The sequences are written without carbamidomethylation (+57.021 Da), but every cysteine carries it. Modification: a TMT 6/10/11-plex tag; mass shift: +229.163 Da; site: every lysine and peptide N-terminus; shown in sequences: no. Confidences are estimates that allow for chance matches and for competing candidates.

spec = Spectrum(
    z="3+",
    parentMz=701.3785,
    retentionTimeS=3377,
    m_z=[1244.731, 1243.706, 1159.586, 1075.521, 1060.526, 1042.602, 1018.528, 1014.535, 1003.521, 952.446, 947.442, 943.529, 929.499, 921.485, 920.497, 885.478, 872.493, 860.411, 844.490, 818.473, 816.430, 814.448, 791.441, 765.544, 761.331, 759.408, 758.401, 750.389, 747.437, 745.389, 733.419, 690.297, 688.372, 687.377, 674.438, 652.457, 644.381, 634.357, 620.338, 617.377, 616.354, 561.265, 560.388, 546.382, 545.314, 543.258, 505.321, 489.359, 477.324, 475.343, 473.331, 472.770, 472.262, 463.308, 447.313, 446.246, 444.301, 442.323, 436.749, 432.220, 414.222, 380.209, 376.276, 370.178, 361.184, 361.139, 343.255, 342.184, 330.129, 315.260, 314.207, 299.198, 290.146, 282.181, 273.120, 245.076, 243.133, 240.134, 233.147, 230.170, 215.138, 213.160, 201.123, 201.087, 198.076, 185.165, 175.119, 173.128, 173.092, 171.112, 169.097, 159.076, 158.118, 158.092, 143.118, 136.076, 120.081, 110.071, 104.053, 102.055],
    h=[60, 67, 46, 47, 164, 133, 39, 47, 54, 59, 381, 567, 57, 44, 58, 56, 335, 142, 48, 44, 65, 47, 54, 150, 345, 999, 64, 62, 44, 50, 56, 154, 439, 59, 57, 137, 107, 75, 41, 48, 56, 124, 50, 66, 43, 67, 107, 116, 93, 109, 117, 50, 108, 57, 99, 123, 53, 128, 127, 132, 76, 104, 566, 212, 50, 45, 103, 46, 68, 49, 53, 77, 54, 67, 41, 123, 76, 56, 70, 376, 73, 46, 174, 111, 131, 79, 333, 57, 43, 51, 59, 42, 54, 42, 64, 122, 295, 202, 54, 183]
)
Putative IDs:
- TIEDAIAVLSVAEEAADR [98%]
Elemental formula: C87[13C]4H153N22[15N]O33 | Monoisotopic mass: 2101.1106 Da | Error: +1.5 ppm | Matched intensity: 39% | Bond coverage: 13 of 17 | Source protein: Coiled-coil domain-containing protein 124 (CCDC124, Q96CT7) | Location: 146-163 | Organism: Homo sapiens
Matched peaks: 102.055 -> Imm-E; 158.092 -> y1-NH3; 175.119 -> y1; 230.170 -> intact tag; 273.120 -> y2-NH3; 290.146 -> y2; 330.129 -> int(AEE); 361.184 -> y3; 432.220 -> y4; 444.301 -> b2; 561.265 -> y5; 688.372 -> b4; 759.408 -> b5; 860.411 -> y8; 872.493 -> b6; 943.529 -> b7; 947.442 -> y9; 1042.602 -> b8; 1060.526 -> y10; 1159.586 -> y11

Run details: The sample comes from Homo sapiens. Quantitative proteomics comparing synovial tissue from rheumatoid arthritis and osteoarthritis patients undergoing joint replacement. Patient samples were pooled into three groups per disease, TMT-labelled, combined into one multiplex and fractionated by high pH reversed phase; each run is one fraction of the mixed sample. The sample: run type: fraction series; material: synovial tissue; mixed groups: rheumatoid arthritis pools and osteoarthritis pools; extract: high pH reversed-phase peptide fraction. Digestion protease: trypsin. Peptides were fragmented with HCD and the spectra were recorded on Q Exactive.